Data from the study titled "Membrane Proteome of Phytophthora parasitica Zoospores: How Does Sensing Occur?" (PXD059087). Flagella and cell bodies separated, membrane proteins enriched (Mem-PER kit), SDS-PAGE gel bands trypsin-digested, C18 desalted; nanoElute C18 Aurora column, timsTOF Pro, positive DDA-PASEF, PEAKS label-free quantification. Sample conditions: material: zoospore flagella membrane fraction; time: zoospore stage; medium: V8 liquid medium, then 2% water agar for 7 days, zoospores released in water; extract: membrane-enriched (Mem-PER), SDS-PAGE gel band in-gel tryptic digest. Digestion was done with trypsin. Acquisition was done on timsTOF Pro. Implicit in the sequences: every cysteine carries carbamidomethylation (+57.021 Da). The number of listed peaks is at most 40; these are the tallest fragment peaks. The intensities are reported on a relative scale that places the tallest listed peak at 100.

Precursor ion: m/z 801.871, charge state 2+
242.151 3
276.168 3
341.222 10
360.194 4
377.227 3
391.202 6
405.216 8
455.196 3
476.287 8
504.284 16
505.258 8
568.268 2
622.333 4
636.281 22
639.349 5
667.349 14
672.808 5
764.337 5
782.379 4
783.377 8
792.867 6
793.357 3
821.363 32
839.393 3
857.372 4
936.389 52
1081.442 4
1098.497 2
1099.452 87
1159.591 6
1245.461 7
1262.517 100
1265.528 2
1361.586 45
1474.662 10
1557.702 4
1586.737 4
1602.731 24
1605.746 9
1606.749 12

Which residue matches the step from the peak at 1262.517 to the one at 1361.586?
Delta = 99.069; match: valine (V) (residue mass 99.068).

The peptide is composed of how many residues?
Number of residues: 14.

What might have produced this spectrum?
GAIVYYDGQMNDTR [99%]

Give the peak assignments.
242.151 (b3); 276.168 (y2); 341.222 (b4); 476.287 (a5); 504.284 (b5); 636.281 (y5); 639.349 (a6); 667.349 (b6); 764.337 (y6); 782.379 (b7); 792.867 (p-H2O(2+)); 793.357 (p-NH3(2+)); 821.363 (y7); 839.393 (b8); 936.389 (y8); 1081.442 (y9-H2O); 1098.497 (b10); 1099.452 (y9); 1262.517 (y10); 1361.586 (y11); 1474.662 (y12); 1602.731 (p)

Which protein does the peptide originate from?
Glycerol-3-phosphate dehydrogenase (AM587_10005591, W2GX94), residues 217 to 230.

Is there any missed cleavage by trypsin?
None.

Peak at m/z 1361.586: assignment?
mz=1361.586; ion=y11; description=the last 11 residues (VYYDGQMNDTR), charge 1+